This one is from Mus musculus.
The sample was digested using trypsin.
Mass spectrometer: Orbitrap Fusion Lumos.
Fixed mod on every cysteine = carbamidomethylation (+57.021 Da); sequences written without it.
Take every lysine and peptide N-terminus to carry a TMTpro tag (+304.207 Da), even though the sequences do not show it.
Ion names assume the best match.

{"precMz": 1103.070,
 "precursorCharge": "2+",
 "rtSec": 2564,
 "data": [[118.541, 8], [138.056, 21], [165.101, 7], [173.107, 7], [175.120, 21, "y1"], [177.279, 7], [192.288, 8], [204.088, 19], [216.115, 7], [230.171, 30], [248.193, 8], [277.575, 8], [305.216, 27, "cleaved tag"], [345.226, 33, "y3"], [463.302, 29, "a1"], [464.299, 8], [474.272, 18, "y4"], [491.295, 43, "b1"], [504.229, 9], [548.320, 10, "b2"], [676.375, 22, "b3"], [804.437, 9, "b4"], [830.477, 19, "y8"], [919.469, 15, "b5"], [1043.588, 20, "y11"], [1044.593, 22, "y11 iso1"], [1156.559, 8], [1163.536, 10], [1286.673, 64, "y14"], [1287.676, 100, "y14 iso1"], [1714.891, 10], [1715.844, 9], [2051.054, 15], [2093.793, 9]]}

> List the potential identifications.
WGQQDGGEGGVGTVVELGR, probability 99%

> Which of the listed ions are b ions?
b1, b2, b3, b4 and b5.

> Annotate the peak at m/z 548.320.
m/z 548.320 is labelled b2, which refers to the first 2 residues (WG), charge 1+.

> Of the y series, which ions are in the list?
y1, y3, y4, y8, y11 and y14.

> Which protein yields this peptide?
E3 ubiquitin-protein ligase MIB2 (Mib2, Q8R516), residues 23 to 41.